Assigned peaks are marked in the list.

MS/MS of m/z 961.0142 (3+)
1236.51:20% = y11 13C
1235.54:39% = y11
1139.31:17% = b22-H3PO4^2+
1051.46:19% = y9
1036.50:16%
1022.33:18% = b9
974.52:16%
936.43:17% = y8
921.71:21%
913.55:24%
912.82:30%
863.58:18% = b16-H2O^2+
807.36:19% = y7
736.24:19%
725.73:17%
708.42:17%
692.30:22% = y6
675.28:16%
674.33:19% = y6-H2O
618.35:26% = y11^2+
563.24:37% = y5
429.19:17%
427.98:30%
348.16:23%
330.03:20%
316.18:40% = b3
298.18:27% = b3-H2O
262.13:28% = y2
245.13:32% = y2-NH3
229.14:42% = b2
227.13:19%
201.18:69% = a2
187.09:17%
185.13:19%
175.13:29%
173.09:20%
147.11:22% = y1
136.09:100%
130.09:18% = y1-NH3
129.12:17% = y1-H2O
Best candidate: VESLSDGS[+79.9663]S[+79.9663]HMAGDLPSDEDEGEDDK
Estimated confidence: fair, 70%
Lower-ranked matches: VESLS[+79.9663]DGS[+79.9663]SHMAGDLPSDEDEGEDDK - speculative, 10%; VESLS[+79.9663]DGSS[+79.9663]HMAGDLPSDEDEGEDDK - speculative, 10%
Protein match: Zinc finger and BTB domain-containing protein 18 (Zbtb18, Q9WUK6)

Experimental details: The sample was taken from Mus musculus. The data come from Orbitrap Fusion Lumos. Fragment masses are of low resolution, good to about 0.5 m/z.